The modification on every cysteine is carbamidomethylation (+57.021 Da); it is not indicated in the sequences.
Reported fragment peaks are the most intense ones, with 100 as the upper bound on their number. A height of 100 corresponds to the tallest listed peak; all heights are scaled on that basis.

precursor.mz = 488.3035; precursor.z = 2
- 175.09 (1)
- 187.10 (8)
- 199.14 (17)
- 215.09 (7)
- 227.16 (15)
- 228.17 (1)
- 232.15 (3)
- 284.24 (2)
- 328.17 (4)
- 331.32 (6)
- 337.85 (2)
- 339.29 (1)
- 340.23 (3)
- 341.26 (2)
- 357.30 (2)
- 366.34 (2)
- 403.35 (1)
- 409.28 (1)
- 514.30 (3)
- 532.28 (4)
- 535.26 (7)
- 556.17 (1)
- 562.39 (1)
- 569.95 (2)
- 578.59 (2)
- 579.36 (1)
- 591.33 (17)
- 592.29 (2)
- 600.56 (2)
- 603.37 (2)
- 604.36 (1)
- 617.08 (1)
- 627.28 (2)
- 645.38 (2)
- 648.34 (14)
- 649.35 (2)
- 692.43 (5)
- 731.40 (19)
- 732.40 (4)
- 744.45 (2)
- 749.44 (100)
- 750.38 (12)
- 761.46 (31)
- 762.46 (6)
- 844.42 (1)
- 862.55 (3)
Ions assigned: 175.09 is y1 +R, 232.15 is y2 +G, 331.32 is y3 +V, 591.33 is y5 +FI, 692.43 is y6 +T, 749.44 is y7 +G, 862.55 is y8 +I, 227.16 is b2 +II, 532.28 is b5 +GTF, 645.38 is b6 +I, 744.45 is b7 +V, 215.09 is y2-NH3, 731.40 is y7-H2O, 514.30 is b5-H2O, 199.14 is a2, 357.30 is a4, 592.29 is y5 M+1, 750.38 is y7 M+1
Candidate: IIGTFIVGR
Match probability: 99%
Molecular formula: C46H78N12O11; Monoisotopic mass: 974.5913 Da; Intensity explained: 67%; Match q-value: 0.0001; Measured neutral mass: 974.592 Da

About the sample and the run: The sample: organism: Bdellovibrio bacteriovorus; material: cells; extract: sucrose gradient top fraction (soluble cytosolic proteins); method: LTQ Orbitrap Velos, CID, 120 min stepped gradient. The digesting enzyme was trypsin. How were the ions fragmented? By CID. Expect fragment mass errors of up to 0.5 m/z.